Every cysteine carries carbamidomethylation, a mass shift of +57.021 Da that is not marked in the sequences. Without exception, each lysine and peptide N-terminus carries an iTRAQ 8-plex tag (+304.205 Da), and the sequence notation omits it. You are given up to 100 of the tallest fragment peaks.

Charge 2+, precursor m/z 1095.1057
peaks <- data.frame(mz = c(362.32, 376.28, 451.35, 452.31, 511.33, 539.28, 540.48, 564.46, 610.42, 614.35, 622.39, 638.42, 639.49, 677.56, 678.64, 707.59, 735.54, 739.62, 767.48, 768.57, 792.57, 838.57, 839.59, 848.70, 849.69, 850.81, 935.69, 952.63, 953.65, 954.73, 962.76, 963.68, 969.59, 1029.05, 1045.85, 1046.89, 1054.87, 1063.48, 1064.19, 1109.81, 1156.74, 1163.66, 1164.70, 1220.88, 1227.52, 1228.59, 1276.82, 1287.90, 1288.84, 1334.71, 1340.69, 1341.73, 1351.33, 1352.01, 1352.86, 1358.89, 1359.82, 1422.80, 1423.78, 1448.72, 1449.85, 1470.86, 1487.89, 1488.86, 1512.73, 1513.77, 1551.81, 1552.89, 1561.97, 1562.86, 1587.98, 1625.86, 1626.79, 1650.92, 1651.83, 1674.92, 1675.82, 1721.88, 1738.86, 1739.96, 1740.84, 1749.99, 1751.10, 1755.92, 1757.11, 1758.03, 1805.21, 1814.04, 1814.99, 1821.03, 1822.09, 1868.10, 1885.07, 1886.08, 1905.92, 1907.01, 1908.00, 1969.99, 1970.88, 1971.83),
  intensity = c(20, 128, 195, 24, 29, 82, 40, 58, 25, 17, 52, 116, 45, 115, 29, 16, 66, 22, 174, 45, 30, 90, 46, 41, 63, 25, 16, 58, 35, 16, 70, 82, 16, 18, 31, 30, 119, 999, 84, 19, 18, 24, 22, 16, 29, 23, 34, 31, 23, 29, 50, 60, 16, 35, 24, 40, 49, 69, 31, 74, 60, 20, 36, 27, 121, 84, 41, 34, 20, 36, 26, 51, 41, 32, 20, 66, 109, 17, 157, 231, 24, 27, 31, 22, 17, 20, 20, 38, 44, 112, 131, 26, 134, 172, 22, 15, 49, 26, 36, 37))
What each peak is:
m/z 451.35: y1
m/z 564.46: y2
m/z 677.56: y3
m/z 792.57: y4
m/z 849.69: y5
m/z 962.76: y6
m/z 1422.80: y10
m/z 1551.81: y11
m/z 1650.92: y12
m/z 1814.04: y13
m/z 376.28: b1
m/z 539.28: b2
m/z 638.42: b3
m/z 767.48: b4
m/z 838.57: b5
m/z 952.63: b6
m/z 1227.52: b8
m/z 1340.69: b9
m/z 1512.73: b11
m/z 1625.86: b12
m/z 1738.86: b13
m/z 1334.71: y9-17
m/z 1063.48: b7-17
m/z 1721.88: b13-17
m/z 511.33: a2
m/z 610.42: a3
m/z 452.31: y1 M+1
m/z 639.49: b3 M+1
m/z 678.64: y3 M+1
m/z 768.57: b4 M+1
m/z 839.59: b5 M+1
m/z 850.81: y5 M+1
m/z 953.65: b6 M+1
m/z 1228.59: b8 M+1
m/z 1423.78: y10 M+1
m/z 1513.77: b11 M+1
m/z 1552.89: y11 M+1
m/z 1626.79: b12 M+1
m/z 1651.83: y12 M+1
m/z 1814.99: y13 M+1
Rank 1: AYVEANQM(ox)LGDLIK
Probability: 99%
Modified residues: oxidation on M8 | Intensity explained: 55% | Cleavages seen: 12 of 13 | Protein: Pyruvate carboxylase, mitochondrial (Pc, P52873) | Residues: 893-906

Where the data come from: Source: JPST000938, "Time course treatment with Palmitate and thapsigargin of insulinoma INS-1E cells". Sample: Rattus rattus. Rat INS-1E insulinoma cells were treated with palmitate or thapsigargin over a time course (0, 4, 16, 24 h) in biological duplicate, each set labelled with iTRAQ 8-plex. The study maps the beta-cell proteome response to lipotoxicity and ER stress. Recorded for this sample: material: INS-1E insulinoma cells; strain: INS-1E. Digestion of the proteins employed trypsin. Fragmentation was carried out by CID, with LTQ Orbitrap Velos as the instrument. Low-resolution MS/MS; allow 0.5 m/z on fragment masses.